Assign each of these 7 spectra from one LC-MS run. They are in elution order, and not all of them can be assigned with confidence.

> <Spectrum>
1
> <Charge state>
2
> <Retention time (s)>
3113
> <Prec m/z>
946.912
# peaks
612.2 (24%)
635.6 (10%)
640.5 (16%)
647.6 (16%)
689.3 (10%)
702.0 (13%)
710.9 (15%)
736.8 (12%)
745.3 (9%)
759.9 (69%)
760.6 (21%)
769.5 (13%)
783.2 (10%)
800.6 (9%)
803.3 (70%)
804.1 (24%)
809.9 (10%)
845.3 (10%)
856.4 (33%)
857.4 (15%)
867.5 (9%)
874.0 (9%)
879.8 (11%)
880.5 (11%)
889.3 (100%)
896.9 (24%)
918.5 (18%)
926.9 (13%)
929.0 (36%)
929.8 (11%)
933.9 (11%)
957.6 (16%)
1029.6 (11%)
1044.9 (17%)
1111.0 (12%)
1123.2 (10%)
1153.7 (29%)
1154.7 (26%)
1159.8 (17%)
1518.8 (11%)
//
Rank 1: not identified

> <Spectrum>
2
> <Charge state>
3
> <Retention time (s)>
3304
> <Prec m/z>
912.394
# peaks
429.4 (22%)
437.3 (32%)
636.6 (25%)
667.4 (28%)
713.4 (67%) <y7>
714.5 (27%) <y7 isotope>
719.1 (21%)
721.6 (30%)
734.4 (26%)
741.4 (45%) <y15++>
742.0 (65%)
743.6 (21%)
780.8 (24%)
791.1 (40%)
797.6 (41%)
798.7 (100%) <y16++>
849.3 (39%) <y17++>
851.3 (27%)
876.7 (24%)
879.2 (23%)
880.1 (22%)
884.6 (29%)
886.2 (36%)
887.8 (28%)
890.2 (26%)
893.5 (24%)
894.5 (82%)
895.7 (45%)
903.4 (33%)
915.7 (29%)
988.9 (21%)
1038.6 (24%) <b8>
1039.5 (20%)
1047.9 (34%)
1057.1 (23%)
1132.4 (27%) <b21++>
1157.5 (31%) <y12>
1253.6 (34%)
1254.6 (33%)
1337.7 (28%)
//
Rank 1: NDQDTWDYTNPNLSGQGDPGSNPNK selected as M+1
Confidence: 45%
Close rivals: N[Deamidated]DQDTWDYTNPNLSGQGDPGSNPNK (5%)

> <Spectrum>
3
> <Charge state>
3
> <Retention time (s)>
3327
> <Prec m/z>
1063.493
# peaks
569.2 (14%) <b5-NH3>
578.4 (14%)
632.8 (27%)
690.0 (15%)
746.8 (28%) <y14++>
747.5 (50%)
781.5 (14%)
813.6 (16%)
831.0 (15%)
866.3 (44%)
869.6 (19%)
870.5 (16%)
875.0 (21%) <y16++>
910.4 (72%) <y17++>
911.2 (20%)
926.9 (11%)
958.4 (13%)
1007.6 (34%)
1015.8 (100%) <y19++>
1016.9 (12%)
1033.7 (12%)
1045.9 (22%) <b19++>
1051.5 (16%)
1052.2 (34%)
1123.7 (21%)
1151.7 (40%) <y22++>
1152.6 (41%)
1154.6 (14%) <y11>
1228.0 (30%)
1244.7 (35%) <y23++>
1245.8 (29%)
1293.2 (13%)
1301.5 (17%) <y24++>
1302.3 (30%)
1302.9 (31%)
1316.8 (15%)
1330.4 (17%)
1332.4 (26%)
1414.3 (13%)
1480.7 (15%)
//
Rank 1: QTNNQNWGSQPIAQQPLQGGDHSGNYGYK selected as M+1
Confidence: 85%

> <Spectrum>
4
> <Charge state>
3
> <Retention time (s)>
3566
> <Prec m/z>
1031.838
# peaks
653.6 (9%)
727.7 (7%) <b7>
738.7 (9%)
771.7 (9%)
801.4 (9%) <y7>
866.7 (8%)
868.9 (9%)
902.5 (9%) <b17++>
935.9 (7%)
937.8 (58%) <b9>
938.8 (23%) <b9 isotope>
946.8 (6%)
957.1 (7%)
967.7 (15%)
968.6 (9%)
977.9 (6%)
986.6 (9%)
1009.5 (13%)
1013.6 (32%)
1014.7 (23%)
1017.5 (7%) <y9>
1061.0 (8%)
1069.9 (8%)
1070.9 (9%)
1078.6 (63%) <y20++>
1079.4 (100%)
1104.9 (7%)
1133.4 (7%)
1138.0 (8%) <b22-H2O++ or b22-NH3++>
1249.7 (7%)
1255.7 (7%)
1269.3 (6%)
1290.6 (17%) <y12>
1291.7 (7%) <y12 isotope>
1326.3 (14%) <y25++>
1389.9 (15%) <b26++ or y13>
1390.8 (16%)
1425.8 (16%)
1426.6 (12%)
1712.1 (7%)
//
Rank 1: SILKPSTPIPPQEGEEVGESSEEQDNAPK selected as M+1
Confidence: 85%

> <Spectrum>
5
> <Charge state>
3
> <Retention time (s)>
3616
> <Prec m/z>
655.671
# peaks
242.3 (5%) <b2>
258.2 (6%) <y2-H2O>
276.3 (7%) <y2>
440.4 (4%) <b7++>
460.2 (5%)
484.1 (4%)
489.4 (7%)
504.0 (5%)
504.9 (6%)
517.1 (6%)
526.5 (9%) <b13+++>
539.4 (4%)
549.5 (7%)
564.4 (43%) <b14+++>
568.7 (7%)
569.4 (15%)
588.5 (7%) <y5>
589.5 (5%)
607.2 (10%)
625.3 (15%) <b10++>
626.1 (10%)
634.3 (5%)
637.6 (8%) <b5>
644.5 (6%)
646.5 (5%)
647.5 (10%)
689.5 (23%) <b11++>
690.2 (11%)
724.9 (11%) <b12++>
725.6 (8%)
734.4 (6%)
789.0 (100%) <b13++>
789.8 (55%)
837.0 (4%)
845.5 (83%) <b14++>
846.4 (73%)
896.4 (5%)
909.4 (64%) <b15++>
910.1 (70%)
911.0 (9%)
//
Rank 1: KLHEEEIQELQAQIQE
Confidence: 99%

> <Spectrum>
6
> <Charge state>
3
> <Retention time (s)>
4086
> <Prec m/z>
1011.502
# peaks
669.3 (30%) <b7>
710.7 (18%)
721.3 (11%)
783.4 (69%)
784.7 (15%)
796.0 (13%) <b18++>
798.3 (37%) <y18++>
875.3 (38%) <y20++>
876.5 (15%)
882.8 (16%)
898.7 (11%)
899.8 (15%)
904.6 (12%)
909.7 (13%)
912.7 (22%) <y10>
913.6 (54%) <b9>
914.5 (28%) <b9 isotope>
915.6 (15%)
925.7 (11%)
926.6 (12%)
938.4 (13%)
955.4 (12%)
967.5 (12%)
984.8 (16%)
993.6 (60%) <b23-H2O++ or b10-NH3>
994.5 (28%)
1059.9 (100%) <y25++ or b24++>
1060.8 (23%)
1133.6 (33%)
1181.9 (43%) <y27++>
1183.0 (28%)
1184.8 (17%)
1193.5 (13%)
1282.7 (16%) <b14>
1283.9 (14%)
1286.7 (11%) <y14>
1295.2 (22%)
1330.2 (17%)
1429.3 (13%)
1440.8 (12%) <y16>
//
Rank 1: RAESPGAPFPGASGPGPGPGAGMDGPGASAVVVR selected as M+2
Confidence: 60%

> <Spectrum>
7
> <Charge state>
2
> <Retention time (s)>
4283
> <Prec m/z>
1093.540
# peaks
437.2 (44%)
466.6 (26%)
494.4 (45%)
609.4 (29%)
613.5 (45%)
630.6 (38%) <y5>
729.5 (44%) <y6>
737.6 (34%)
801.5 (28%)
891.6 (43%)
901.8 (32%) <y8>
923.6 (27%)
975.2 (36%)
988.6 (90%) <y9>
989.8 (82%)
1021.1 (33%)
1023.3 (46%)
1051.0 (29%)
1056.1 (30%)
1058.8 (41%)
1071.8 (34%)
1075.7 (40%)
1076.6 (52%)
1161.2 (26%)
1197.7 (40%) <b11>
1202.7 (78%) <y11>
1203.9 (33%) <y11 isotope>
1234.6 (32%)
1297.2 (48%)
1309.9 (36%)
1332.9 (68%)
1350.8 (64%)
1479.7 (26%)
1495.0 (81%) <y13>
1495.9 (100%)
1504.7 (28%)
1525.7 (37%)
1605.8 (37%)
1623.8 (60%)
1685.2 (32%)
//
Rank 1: YAGSALQYEDVSTAVQNLQK selected as M+1
Confidence: 20%
Close rivals: YAGSALQ[Deamidated]YEDVSTAVQNLQK (15%); YAGSALQYEDVSTAVQN[Deamidated]LQK (15%); YAGSALQYEDVSTAVQ[Deamidated]NLQK (10%)

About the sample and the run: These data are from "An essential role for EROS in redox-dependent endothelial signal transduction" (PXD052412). Organism(s): Homo sapiens. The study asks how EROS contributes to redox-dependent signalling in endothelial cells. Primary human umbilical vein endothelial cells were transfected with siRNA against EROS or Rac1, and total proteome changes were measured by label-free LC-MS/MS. Sample conditions: strain: HUVEC; material: cells. The proteins were cleaved with trypsin. The fragmentation method was CID, and the measurements were made on LTQ Orbitrap Elite. Fragments were measured at unit resolution, so match them within 0.5 m/z.